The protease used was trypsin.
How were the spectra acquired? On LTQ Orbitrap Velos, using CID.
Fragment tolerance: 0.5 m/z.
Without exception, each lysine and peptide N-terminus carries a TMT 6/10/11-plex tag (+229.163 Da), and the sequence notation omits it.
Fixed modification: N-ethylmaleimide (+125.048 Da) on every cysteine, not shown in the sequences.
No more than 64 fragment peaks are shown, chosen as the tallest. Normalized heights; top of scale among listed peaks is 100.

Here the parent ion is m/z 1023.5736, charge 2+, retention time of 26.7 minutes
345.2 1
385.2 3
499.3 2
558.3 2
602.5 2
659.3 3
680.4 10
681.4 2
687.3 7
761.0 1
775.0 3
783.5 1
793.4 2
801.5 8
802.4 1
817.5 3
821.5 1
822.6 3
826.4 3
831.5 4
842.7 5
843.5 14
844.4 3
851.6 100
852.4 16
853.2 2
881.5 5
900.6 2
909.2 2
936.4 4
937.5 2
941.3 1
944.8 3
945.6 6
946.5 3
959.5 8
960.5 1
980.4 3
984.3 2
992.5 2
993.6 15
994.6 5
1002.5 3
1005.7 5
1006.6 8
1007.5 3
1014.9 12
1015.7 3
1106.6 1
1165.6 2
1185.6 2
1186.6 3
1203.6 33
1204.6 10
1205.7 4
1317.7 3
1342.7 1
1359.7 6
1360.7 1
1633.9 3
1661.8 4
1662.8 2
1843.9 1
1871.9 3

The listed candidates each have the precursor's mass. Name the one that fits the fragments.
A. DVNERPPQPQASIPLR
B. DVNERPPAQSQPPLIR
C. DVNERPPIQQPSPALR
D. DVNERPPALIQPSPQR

Which one? A, DVNERPPQPQASIPLR.

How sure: 99%
What each peak is: 385.2 = y3, 558.3 = b3, 659.3 = a4, 680.4 = y12++, 687.3 = b4, 775.0 = b12++, 826.4 = b5-NH3, 831.5 = b13++, 843.5 = b5, 844.4 = b5 M+1, 851.6 = y15++, 881.5 = y8, 992.5 = y9-NH3, 1165.6 = b8, 1185.6 = y11-H2O, 1186.6 = y11-NH3, 1203.6 = y11, 1204.6 = y11 M+1, 1359.7 = y12, 1360.7 = y12 M+1, 1633.9 = a13, 1661.8 = b13, 1662.8 = b13 M+1, 1871.9 = b15